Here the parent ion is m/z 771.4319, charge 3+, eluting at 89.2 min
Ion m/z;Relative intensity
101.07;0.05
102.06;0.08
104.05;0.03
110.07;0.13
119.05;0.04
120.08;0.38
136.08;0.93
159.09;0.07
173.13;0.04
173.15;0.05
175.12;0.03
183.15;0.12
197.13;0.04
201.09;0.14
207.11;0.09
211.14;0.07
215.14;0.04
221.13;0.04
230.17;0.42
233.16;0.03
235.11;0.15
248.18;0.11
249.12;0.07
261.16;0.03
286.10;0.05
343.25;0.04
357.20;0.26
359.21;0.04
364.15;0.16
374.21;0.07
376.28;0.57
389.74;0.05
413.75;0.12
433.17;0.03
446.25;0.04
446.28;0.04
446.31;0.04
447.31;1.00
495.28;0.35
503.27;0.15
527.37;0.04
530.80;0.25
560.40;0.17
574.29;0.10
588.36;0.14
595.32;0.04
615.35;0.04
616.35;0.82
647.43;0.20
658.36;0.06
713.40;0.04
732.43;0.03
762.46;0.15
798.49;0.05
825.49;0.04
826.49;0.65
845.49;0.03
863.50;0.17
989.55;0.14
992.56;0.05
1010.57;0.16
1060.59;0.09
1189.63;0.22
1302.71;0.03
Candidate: (+229.16)-ESGIPIYAEIFTDSIAK(+229.16) 99%
Molecular formula: C101[13C]8H172N20[15N]2O32
Intensity explained: 78%
Bonds covered: 15 of 16
Measured neutral mass: 2311.274 Da
Order not shown by the fragments: S2-G3
Assignments: 376.28 [y_1], 447.31 [y_2], 560.40 [y_3], 647.43 [y_4], 762.46 [y_5], 863.50 [y_6], 1010.57 [y_7], 359.21 [b_1], 503.27 [b_3], 616.35 [b_4], 713.40 [b_5], 826.49 [b_6], 989.55 [b_7], 1060.59 [b_8], 1189.63 [b_9], 1302.71 [b_10], 845.49 [y_6-H2O], 992.56 [y_7-H2O], 588.36 [a_4], 798.49 [a_6], 183.15 [int(IP-CO)], 201.09 [int(AE)], 207.11 [int(YA-CO)], 211.14 [int(IP)], 221.13 [int(FT-CO)], 233.16 [int(IF-CO)], 235.11 [int(YA)], 249.12 [int(FT)], 261.16 [int(IF)], 364.15 [int(YAE)], 374.21 [int(PIY)], 574.29 [int(PIYAE)], 102.06 [imm. E], 120.08 [imm. F], 136.08 [imm. Y], 230.17 [intact tag]

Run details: Peptides were generated by digestion with trypsin. Instrument and fragmentation method: Q Exactive, HCD.